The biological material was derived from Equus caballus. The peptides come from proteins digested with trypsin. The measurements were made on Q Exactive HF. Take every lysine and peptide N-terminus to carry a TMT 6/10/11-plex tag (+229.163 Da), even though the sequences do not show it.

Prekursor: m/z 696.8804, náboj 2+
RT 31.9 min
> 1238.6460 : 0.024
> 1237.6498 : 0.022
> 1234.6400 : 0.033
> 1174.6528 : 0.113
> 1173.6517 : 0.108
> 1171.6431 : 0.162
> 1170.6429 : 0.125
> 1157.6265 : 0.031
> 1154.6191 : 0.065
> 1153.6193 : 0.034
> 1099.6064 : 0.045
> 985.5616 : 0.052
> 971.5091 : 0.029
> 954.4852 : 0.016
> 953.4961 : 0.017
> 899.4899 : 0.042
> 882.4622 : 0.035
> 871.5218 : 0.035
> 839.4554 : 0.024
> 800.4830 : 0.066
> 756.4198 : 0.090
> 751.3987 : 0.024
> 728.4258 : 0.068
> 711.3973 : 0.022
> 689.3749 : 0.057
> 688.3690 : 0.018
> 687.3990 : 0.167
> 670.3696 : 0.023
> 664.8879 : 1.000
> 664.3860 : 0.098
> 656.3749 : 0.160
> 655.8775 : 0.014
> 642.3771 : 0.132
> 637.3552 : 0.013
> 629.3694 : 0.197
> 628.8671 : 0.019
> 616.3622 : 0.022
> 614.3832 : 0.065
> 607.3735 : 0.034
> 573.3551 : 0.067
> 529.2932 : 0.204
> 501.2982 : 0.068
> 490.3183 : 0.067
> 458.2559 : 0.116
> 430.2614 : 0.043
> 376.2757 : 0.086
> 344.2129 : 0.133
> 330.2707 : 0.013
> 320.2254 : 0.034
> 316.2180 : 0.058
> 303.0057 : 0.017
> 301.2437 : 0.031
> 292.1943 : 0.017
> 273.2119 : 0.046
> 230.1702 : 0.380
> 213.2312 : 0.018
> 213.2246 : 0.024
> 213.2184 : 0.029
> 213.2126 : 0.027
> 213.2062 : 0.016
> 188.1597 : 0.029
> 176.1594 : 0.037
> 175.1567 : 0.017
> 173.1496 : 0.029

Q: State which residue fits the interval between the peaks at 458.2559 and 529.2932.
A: Peak-to-peak difference 71.0373; matches alanine (A), residue mass 71.0371.

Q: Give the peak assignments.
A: {"cleaved tag": 230.1702, "a1": 316.2180, "b1": 344.2129, "y1": 376.2757, "a2": 430.2614, "b2": 458.2559, "y2": 490.3183, "a3": 501.2982, "b3": 529.2932, "y3-CH4SO": 573.3551, "a4": 614.3832, "y3": 637.3552, "b4": 642.3771, "prec-CH4SO²⁺": 664.8879, "y4-CH4SO": 687.3990, "prec-NH3²⁺": 688.3690, "a5": 728.4258, "y4": 751.3987, "b5": 756.4198, "y5-CH4SO": 800.4830, "b6-CH4SO": 839.4554, "y6-CH4SO": 871.5218, "b7-CH4SO": 953.4961, "b7-CH4SO+i": 954.4852, "y7-CH4SO": 985.5616}

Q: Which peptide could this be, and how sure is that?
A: NNAINM[Oxidation]NK
Probability correct: 0.99

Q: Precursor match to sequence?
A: Calculated m/z: 696.8871; error: -9.6 ppm.

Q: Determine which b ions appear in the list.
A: b1, b2, b3, b4 and b5.

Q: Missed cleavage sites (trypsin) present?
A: It has none.